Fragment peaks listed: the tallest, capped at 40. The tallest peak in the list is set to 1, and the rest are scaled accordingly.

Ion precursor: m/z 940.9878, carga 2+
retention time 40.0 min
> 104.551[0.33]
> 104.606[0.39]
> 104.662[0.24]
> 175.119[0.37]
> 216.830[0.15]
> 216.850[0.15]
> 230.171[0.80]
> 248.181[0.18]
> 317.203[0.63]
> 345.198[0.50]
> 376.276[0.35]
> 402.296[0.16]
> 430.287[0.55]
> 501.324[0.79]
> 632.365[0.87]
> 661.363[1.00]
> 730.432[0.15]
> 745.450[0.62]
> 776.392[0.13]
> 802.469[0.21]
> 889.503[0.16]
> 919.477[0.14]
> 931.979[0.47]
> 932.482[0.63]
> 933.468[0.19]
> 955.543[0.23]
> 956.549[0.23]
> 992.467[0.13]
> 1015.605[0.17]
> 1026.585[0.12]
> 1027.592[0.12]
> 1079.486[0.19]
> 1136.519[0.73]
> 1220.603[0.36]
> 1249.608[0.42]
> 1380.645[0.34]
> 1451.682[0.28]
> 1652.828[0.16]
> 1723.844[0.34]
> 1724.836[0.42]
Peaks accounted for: 175.12 [y1]; 230.17 [cleaved tag]; 317.20 [b1]; 402.30 [a2]; 430.29 [b2]; 501.32 [b3]; 632.37 [b4]; 661.36 [y6]; 745.45 [b5]; 776.39 [y7]; 802.47 [b6]; 889.50 [b7]; 931.98 [p-H2O++]; 932.48 [p-H2O++ isotope]; 992.47 [y9]; 1136.52 [y11]; 1220.60 [b10]; 1249.61 [y12]; 1380.65 [y13]; 1451.68 [y14]
Proposed sequence: [TMT6plex]-SLAMLGSSEDNTALSR (99%)
Elemental formula: C74[13C]4H134N21[15N]O29S | Monoisotopic mass: 1879.9512 Da | Precursor mass error: +5.2 ppm | Explained intensity: 67% | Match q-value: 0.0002 | Source protein: Sorting nexin-1 (Snx1, Q99N27) | Location: 350-365 | Organism: Rattus norvegicus | Observed mass: 1879.961 Da

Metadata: The origin of the sample is Rattus norvegicus. The sample: material: adenohypophysis; multiplexed conditions: negative control and GnRH (gonadorelin) treated. Protein digestion was performed with trypsin. For these measurements the instrument was Q Exactive HF and fragmentation was done by HCD.